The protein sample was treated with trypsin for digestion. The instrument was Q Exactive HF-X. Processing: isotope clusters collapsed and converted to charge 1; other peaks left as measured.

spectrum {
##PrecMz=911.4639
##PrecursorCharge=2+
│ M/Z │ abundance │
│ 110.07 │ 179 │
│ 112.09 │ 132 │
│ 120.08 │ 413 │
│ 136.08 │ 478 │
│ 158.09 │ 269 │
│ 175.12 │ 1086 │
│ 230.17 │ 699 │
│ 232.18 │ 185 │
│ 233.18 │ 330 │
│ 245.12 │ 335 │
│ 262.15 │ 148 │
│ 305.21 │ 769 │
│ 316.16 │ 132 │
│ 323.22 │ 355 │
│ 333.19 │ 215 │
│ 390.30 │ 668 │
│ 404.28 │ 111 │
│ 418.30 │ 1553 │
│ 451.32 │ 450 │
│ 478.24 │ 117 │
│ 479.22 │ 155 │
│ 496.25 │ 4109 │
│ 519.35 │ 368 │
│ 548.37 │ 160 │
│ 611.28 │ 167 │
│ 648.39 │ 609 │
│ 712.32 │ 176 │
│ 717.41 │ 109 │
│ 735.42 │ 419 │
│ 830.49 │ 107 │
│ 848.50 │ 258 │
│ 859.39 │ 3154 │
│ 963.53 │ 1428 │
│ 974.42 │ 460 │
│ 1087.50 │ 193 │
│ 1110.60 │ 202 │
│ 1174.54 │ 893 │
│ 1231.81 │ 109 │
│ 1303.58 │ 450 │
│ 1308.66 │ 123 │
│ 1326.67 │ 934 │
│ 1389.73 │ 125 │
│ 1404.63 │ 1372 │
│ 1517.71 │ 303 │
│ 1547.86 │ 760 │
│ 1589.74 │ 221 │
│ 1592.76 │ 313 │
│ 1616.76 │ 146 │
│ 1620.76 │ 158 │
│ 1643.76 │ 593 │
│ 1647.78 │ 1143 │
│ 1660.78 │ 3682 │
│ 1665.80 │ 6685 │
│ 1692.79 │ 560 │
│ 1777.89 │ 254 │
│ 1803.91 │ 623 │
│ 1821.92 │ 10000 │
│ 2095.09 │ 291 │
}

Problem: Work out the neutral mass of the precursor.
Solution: The value is 1820.913 Da, the product of (m/z − 1.00728) and 2.

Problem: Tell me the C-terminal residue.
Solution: The residue is arginine (R).

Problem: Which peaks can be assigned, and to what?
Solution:
175.12  y1 +R
262.15  y2 +S
333.19  y3 +A
496.25  y4 +Y
611.28  y5 +D
712.32  y6 +T
859.39  y7 +F
974.42  y8 +D
1087.50  y9 +L
1174.54  y10 +S
1303.58  y11 +E
1404.63  y12 +T
418.30  b1 +[+304.2071]-L
519.35  b2 +T
648.39  b3 +E
735.42  b4 +S
848.50  b5 +L
963.53  b6 +D
1110.60  b7 +F
1326.67  b9 +TD
158.09  y1-17
245.12  y2-17
316.16  y3-17
478.24  y4-18
479.22  y4-17
717.41  b4-18
830.49  b5-18
1308.66  b9-18
390.30  a1
1821.92  prec
112.09  imm(R-17)
120.08  imm(F)
136.08  imm(Y)
305.21  cleaved tag

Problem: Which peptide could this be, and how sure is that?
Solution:
* [+304.2071]-LTESLDFTDYASR, probability 99%